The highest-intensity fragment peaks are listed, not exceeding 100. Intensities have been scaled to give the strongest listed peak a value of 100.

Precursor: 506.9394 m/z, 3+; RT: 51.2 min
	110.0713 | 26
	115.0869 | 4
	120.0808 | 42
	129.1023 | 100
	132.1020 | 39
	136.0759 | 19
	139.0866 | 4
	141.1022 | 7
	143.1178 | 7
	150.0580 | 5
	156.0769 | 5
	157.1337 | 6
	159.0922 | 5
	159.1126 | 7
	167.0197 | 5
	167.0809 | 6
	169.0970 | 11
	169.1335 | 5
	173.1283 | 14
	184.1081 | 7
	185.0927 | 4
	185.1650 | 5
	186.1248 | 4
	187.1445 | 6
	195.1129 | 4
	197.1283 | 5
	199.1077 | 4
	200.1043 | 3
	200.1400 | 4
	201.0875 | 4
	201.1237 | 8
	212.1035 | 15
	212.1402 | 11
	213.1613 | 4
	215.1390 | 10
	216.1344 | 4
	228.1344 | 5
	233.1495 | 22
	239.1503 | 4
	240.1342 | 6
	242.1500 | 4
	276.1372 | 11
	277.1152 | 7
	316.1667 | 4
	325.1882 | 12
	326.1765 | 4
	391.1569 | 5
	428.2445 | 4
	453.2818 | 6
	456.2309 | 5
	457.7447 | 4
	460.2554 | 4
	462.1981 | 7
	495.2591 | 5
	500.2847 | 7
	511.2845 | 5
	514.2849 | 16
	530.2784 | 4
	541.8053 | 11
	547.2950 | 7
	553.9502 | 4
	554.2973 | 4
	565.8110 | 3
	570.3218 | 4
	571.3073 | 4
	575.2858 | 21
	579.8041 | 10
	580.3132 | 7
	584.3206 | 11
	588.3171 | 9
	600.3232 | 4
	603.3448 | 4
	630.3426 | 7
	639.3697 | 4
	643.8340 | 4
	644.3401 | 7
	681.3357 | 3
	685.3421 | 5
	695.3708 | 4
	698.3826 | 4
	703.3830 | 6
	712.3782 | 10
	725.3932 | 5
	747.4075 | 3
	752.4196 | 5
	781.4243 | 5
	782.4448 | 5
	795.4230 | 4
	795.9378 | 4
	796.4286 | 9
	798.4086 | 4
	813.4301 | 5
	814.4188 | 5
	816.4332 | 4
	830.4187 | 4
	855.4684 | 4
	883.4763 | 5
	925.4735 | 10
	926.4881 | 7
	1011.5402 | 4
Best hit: M(+15.99)KDAIKPNLMQTL
Confidence: 99%
Mods: oxidation on M1
Monoisotopic mass: 1517.7946 Da
Precursor error: +1.2 ppm
Matched intensity: 26%
Bonds covered: 9 of 12
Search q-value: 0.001
Stretches of unproven order: M1-K2, D3-A4, P7-N8
Ions assigned:
| m/z | ion |
|---|---|
| 132.1020 | y1 |
| 212.1402 | b2-64 |
| 215.1390 | y2-18 |
| 233.1495 | y2 |
| 276.1372 | b2 |
| 325.1882 | internal PNL |
| 453.2818 | internal IKPN |
| 456.2309 | internal PNLM |
| 457.7447 | b8^2 |
| 462.1981 | b4 |
| 511.2845 | b5-64 |
| 514.2849 | b9^2 |
| 547.2950 | a5 |
| 575.2858 | b5 |
| 579.8041 | b10^2 |
| 643.8340 | b11^2 |
| 644.3401 | b11^2 iso1 |
| 703.3830 | b6 |
| 798.4086 | y7-18 |
| 816.4332 | y7 |

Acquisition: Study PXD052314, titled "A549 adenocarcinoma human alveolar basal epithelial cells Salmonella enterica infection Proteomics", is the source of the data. Organisms in this study: Escherichia coli and Homo sapiens. Experimental condition: strain: A549; material: cells. Protease: none. Instrument = Orbitrap Exploris 480; fragmentation = HCD.